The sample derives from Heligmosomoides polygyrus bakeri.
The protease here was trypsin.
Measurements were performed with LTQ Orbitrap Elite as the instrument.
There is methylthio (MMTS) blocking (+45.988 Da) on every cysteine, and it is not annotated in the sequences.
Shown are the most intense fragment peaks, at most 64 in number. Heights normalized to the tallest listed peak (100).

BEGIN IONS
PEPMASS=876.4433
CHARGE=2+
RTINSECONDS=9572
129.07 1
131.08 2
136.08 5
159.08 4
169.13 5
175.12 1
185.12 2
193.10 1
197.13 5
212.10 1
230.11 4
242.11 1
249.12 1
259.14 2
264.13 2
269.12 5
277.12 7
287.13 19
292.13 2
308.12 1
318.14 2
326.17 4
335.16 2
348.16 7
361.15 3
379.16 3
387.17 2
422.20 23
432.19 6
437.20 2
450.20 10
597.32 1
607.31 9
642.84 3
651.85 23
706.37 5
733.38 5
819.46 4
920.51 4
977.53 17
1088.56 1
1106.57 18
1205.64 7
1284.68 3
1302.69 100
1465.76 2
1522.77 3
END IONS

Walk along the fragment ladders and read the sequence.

Precursor m/z = 876.4433, charge = 2+, neutral mass = 1750.872 Da.

y series, read from the C-terminus, starting from water plus a proton (19.018):
y1 175.12: +156.10 = R
y3 437.20: +262.08 = maybe C(+45.99) + L/I, or D + F, or D + M(+15.99), or M + M; order not shown
y5 607.31: +170.11 = maybe A + V, or G + L/I; order not shown
y6 706.37: +99.06 = V
y7 819.46: +113.09 = L/I
y8 920.51: +101.05 = T
y9 977.53: +57.02 = G
y10 1106.57: +129.04 = E
y11 1205.64: +99.07 = V
y12 1302.69: +97.05 = P
y13 1465.76: +163.07 = Y
y14 1522.77: +57.01 = G
The gap from the last y ion to the whole peptide (MH+) is 229.11, which corresponds to maybe Q + T; order not shown

b series, N-terminal end first, starting from the mass of a proton (1.007):
b2 159.08: +158.07 = maybe A + S, or G + T; order not shown
b3 230.11: +71.03 = A
b4 287.13: +57.02 = G
b5 450.20: +163.07 = Y

Reading, N- to C-terminus: (158.07 Da)AGYPVEGTLV(170.11 Da)(262.08 Da)R (unresolved stretches are given as masses). Each L may be isoleucine.

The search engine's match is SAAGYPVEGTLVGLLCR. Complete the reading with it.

- SA: calculated 158.069, observed 158.07
- GL: calculated 170.106, observed 170.11
- LC[Methylthio]: calculated 262.081, observed 262.08
Whole peptide: calculated 1750.875 Da, measured 1750.872.

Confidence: 99%
Peak assignments:
mz,ion
131.08,a2
136.08,imm. Y
159.08,b2
169.13,int(PV-CO)
175.12,y1
197.13,int(PV)
212.10,b3-H2O
230.11,b3
259.14,a4
269.12,b4-H2O
287.13,b4
292.13,int(AGY)
318.14,int(GYP)
326.17,int(PVE)
422.20,a5
432.19,b5-H2O
437.20,y3
450.20,b5
597.32,int(PVEGTL)
607.31,y5
642.84,y12-H2O++
651.85,y12++
706.37,y6
733.38,y13++
819.46,y7
920.51,y8
977.53,y9
1088.56,y10-H2O
1106.57,y10
1205.64,y11
1284.68,y12-H2O
1302.69,y12
1465.76,y13
1522.77,y14